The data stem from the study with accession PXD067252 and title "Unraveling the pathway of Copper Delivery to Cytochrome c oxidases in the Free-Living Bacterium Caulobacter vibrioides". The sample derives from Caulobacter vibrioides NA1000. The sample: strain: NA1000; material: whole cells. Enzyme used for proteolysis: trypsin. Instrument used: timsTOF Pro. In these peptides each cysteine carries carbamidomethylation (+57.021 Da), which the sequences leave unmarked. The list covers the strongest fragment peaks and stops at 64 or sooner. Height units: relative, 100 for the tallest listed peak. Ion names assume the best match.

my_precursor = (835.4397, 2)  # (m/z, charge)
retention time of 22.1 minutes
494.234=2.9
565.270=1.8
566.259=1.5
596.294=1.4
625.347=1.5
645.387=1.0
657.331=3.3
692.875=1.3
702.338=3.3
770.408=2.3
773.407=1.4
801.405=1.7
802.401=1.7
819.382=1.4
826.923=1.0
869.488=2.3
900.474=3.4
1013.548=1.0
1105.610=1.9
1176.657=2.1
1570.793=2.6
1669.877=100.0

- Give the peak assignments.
  y6	657.331
y7 +L	770.408
y8 +V	869.488
y10 +HV	1105.610
y11 +A	1176.657
y13++ +HA	692.875
y15 +GE	1570.793
b5	494.234
b6 +A	565.270
b7 +H	702.338
b8 +V	801.405
b9 +V	900.474
b10 +L	1013.548
a8	773.407
prec-NH3++	826.923
prec	1669.877

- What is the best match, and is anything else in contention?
  1. VGEHAAHVVLGPEAQR: near certain

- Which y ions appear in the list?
  y6, y7, y8, y10, y11, y13 and y15.